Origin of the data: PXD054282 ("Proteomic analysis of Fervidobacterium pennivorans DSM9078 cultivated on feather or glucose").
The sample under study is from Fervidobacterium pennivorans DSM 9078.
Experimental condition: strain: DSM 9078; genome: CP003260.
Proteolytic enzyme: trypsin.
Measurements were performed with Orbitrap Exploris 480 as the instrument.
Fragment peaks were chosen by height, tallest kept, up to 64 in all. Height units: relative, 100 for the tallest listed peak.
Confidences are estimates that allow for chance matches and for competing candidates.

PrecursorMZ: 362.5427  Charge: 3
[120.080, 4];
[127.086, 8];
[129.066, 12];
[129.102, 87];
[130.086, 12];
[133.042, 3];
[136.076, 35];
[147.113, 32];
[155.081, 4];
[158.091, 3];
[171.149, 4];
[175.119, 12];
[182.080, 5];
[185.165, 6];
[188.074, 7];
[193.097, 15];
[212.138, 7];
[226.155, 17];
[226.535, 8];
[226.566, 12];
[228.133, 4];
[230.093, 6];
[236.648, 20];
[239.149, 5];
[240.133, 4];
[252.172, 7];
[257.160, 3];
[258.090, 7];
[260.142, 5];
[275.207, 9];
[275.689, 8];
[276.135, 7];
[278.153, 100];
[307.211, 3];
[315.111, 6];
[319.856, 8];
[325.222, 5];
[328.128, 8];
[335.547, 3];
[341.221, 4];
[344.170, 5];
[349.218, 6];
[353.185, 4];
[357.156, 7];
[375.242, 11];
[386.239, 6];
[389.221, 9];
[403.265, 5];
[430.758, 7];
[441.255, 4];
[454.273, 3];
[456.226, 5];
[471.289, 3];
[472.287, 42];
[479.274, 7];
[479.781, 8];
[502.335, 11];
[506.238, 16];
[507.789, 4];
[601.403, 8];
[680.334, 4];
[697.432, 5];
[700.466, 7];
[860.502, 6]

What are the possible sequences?
1. AGPC(cam)VVVQKK (prob. 99%)

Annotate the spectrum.
129.07 (b2), 129.10 (y1-H2O), 130.09 (y1-NH3), 133.04 (imm(C(cam))), 147.11 (y1), 275.21 (y2), 319.86 (y8^3), 386.24 (y3-NH3), 403.27 (y3), 430.76 (y7^2), 479.27 (y8^2), 502.34 (y4), 507.79 (y9^2), 601.40 (y5), 700.47 (y6), 860.50 (y7)